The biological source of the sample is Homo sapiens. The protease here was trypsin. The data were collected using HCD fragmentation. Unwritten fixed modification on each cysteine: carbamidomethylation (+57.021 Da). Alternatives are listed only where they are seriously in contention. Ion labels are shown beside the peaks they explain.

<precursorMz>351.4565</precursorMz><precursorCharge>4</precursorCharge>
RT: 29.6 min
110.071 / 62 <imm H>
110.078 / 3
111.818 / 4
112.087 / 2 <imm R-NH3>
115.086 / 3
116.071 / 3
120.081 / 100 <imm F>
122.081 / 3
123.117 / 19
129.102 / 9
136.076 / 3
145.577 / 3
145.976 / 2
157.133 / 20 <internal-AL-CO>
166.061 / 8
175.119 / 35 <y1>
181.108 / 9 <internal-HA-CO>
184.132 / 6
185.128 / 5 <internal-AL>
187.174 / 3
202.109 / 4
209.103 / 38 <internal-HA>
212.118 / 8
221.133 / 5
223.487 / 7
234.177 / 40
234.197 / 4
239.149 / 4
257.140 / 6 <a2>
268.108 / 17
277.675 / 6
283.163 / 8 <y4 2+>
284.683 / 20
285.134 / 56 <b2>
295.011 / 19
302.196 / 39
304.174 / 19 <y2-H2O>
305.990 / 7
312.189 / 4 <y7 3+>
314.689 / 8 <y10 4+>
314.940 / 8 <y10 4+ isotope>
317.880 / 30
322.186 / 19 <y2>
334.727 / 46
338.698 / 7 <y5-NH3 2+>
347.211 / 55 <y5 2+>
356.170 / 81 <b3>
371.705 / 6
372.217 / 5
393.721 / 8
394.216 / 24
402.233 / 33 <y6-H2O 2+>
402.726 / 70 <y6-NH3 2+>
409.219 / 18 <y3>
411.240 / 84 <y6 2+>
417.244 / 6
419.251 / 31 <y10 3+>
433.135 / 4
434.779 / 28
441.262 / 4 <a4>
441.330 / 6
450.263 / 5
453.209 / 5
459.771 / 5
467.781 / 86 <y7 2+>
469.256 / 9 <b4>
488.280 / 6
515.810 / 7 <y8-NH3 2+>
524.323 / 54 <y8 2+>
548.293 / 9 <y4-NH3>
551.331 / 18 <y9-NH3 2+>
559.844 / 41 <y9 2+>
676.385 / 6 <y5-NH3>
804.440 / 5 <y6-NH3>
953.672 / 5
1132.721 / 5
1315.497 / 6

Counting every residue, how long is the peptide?
11 residues.

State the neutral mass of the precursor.
Take the m/z, subtract 1.00728, multiply what remains by 4, and you get 1401.797 Da.

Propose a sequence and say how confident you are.
FHALIQKRSFR - firm